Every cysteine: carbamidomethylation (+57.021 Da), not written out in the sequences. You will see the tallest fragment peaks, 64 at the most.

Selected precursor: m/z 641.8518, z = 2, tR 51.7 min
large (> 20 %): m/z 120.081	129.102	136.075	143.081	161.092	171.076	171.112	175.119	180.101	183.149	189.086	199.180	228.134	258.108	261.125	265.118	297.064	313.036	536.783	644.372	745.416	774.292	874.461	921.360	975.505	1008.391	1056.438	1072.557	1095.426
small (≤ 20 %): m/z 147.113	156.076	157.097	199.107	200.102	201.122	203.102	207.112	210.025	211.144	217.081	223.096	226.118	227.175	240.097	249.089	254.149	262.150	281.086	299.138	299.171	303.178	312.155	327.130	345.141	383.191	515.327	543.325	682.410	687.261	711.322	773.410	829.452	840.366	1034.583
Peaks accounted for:
| m/z | ion |
|---|---|
| 183.149 | a2 |
| 1072.557 | y10 |
| 874.461 | y8 |
| 536.783 | y10++ |
| 175.119 | y1 |
| 975.505 | y9 |
| 644.372 | y6 |
| 543.325 | y5 |
| 211.144 | b2 |
| 773.410 | y7 |
Sequence: PIPTTETSIAPR (0.99)
Modifications: none | Chemical formula: C56H95N15O19 | Theoretical neutral mass: 1281.6929 Da | Precursor error: -3.0 ppm | Bonds covered: 7 of 11 | Protein match: AP2-associated protein kinase 1 (AAK1, Q2M2I8) | Measured neutral mass: 1281.689 Da | Termini: one end was not made by the enzyme

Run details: Source organism: Homo sapiens. Experimental condition: strain: hTERT ipn02.3 2lambda Schwann cell line; material: cultured Schwann cells; genotype: NF2 knockout; clone: NF2 knockout clone 3; medium: DMEM with 10% fetal bovine serum; extract: multiplexed kinase inhibitor bead (MIB) enrichment. Digestion of the proteins employed trypsin. Instrument: Q Exactive HF; fragmentation: HCD.